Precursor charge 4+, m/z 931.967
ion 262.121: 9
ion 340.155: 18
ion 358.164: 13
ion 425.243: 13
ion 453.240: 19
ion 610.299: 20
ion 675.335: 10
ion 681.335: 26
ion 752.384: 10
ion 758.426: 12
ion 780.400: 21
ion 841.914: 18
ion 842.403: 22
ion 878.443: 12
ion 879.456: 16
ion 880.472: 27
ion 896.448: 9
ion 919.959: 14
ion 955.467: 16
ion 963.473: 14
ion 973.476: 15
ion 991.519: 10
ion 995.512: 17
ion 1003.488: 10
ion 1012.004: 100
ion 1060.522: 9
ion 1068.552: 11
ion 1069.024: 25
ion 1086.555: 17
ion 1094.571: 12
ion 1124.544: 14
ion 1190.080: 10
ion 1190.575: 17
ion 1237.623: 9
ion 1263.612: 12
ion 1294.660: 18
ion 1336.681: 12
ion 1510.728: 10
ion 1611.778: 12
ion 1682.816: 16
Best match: ELDLC[+57.0215]AASLLLFNQNPSGVATTDAEVDKQC[+57.0215]GFLK
Chance of being right: 99%
Mods: carbamidomethylation on C5 and carbamidomethylation on C30 | Elemental formula: C161H258N42O55S2 | Cleavages seen: 17 of 33 | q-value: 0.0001 | Species: Ixodes scapularis | Precursor neutral mass: 3723.839 Da
Interpreted peaks:
ion 262.121: 9 [int. FN]
ion 340.155: 18 [b3-H2O]
ion 358.164: 13 [b3]
ion 425.243: 13 [?]
ion 453.240: 19 [b4-H2O]
ion 610.299: 20 [?]
ion 675.335: 10 [?]
ion 681.335: 26 [?]
ion 752.384: 10 [y6]
ion 758.426: 12 [?]
ion 780.400: 21 [?]
ion 841.914: 18 [y15++]
ion 842.403: 22 [?]
ion 878.443: 12 [?]
ion 879.456: 16 [?]
ion 880.472: 27 [y7]
ion 896.448: 9 [?]
ion 919.959: 14 [y17++]
ion 955.467: 16 [b9-H2O]
ion 963.473: 14 [y18++]
ion 973.476: 15 [b9]
ion 991.519: 10 [?]
ion 995.512: 17 [y8]
ion 1003.488: 10 [y19-NH3++]
ion 1012.004: 100 [y19++]
ion 1060.522: 9 [y20-NH3++]
ion 1068.552: 11 [b10-H2O]
ion 1069.024: 25 [y20++]
ion 1086.555: 17 [b10]
ion 1094.571: 12 [y9]
ion 1124.544: 14 [y21-NH3++]
ion 1190.080: 10 [y22++]
ion 1190.575: 17 [y22++ isotope]
ion 1237.623: 9 [?]
ion 1263.612: 12 [y23++]
ion 1294.660: 18 [y11]
ion 1336.681: 12 [?]
ion 1510.728: 10 [y13]
ion 1611.778: 12 [y14]
ion 1682.816: 16 [y15]

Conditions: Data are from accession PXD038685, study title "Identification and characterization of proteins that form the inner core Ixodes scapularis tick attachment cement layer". Species listed for the study: Ixodes scapularis and Oryctolagus cuniculus. Recorded for this sample: extract: urea protein extract, trypsin digest. Protease used: trypsin. Mass spectrometer: Q Exactive HF.